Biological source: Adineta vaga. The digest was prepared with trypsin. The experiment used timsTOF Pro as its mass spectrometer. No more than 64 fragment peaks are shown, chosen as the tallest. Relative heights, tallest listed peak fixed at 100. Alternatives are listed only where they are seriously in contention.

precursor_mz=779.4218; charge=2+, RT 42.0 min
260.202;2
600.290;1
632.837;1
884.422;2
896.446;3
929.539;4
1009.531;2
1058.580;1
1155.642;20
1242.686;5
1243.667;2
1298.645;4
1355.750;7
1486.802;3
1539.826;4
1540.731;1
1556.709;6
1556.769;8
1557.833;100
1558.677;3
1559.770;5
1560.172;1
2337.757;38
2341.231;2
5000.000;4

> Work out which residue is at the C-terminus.
That is lysine (K).

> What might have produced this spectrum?
AMLSPEGERVEVLK
Posterior probability: 99%

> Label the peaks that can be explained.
[(1557.833, "precursor"), (1155.642, "y10"), (1355.750, "y12"), (1242.686, "y11"), (929.539, "y8"), (1298.645, "b12"), (1486.802, "y13"), (600.290, "b11^2"), (1058.580, "y9")]

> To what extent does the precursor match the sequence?
Error +3.7 ppm vs. calculated m/z 779.4189.

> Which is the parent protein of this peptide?
AAA+ ATPase domain-containing protein (EDS130_LOCUS22716, A0A814KBN1, Adineta ricciae), residues 1257 to 1270 (other genes whose proteins hold it: 8).

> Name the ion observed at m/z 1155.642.
The peak at m/z 1155.642 is the ion y10, which here means the last 10 residues (PEGERVEVLK), charge 1+.